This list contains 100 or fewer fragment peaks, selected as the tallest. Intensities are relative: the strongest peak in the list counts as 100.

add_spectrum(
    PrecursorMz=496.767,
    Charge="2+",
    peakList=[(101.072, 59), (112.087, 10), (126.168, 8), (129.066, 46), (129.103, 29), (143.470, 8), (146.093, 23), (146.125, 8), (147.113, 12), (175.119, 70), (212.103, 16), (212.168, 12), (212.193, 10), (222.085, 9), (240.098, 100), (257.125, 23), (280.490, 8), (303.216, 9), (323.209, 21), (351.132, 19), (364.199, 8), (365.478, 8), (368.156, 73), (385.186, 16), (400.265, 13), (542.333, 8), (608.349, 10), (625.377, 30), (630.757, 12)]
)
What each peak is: 175.119 [y1+ +R], 303.216 [y2+ +K], 400.265 [y3+ +P], 625.377 [y5+ +QP], 240.098 [b2+ +[Gln->pyro-Glu]-QQ], 368.156 [b3+ +Q], 608.349 [y5-NH3+], 222.085 [b2-H2O+], 351.132 [b3-NH3+], 212.103 [a2+], 257.125 [internal QQ], 323.209 [internal PPK], 101.072 [imm Q], 112.087 [imm R-NH3]
Possible identities:
- [Gln->pyro-Glu]-QQQQPPKR, 0.99
Mods: cyclisation to pyroglutamate on the N-terminus
Elemental formula: C42H69N15O13
Calculated monoisotopic mass: 991.5199 Da
Explained intensity: 68%
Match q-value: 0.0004
Taxon: Bacillus subtilis
Precursor neutral mass: 991.519 Da
Residues whose order the peaks leave open: Q1-Q2, Q4-P5

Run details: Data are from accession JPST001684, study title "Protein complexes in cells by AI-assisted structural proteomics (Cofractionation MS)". The analysed material came from Bacillus subtilis subsp. subtilis str. 168. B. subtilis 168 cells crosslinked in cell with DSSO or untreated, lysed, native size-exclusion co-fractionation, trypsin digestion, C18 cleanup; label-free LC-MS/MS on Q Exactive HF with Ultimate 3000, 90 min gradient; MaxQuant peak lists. Sample conditions: strain: 168. Peptides were generated by digestion with trypsin.